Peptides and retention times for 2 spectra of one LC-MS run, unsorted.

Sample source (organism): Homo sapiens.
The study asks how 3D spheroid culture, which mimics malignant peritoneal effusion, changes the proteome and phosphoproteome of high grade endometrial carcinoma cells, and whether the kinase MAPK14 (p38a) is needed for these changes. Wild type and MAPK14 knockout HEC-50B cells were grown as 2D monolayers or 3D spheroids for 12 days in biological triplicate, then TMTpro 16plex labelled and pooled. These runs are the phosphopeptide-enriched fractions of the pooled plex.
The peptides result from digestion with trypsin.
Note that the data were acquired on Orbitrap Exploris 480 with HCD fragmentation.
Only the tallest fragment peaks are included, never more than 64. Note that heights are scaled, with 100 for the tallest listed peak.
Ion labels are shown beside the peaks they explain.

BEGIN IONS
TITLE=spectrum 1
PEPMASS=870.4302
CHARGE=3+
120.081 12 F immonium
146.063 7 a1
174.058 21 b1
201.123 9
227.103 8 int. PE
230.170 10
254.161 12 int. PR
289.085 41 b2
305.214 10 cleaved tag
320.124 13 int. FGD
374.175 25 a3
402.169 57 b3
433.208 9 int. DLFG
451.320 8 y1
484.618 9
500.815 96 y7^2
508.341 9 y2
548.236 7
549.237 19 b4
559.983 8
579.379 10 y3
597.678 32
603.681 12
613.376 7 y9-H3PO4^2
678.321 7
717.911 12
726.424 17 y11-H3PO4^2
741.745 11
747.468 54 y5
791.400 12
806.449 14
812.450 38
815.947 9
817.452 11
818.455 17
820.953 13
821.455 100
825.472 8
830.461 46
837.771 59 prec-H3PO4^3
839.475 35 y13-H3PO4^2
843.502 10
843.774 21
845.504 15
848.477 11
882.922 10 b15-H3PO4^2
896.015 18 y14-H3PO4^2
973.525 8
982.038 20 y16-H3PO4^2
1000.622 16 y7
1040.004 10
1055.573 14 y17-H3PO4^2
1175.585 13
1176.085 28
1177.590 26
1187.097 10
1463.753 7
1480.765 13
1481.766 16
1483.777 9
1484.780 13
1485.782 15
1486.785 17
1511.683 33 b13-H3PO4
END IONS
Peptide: [+42.0106]-MDLFGDLPEPERS[+79.9663]PRPAAGK[+304.2071]
Posterior probability: 0.99
Runners-up: n/a
Recorded at 73.6 min

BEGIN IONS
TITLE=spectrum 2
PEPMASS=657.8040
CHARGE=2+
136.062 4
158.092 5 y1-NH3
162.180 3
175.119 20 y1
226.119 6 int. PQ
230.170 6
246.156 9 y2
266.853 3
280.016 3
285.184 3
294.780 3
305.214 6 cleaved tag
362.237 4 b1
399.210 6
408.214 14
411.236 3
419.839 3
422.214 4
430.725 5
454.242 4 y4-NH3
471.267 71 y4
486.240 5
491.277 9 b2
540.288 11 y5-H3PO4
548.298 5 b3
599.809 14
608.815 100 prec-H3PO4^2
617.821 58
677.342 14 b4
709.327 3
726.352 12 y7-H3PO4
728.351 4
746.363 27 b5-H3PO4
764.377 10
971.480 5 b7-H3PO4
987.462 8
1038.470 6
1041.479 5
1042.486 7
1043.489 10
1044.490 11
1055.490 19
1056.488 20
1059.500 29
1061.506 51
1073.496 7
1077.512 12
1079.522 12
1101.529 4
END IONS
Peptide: [+304.2071]-GEGES[+79.9663]PQAR
Posterior probability: 0.99
Runners-up: n/a
Recorded at 18.7 min